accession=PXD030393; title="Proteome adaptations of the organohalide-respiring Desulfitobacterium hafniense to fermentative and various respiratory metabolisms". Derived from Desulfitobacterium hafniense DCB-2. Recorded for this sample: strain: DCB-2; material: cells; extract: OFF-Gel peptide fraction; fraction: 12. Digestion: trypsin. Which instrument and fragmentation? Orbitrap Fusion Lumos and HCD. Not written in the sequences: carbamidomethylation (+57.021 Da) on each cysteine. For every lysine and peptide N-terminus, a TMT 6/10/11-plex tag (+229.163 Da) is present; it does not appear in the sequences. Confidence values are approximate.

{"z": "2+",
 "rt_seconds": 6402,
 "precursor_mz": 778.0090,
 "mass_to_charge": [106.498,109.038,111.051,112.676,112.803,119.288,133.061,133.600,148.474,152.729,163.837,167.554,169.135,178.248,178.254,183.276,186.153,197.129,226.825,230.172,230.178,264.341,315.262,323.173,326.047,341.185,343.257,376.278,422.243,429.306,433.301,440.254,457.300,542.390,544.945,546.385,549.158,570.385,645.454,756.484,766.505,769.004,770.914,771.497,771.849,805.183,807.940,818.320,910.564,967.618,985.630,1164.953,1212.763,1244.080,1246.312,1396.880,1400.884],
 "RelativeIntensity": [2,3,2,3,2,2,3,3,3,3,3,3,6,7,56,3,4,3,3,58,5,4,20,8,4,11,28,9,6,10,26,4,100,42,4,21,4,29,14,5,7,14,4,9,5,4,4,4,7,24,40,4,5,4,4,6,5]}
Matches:
#1 LNIP[+15.9949]VQVLGK: 0.60
#2 other: 0.40
Peak labels: 230.17 (tag ion); 315.26 (a1); 341.19 (internal-NIP[+15.9949]); 343.26 (b1); 376.28 (y1); 429.31 (a2); 433.30 (y2); 440.25 (internal-NIP[+15.9949]V); 457.30 (b2); 542.39 (a3); 546.39 (y3); 570.39 (b3); 645.45 (y4); 756.48 (y5-NH3); 769.00 (precursor-H2O 2+); 910.56 (b6); 985.63 (y7); 1212.76 (y9)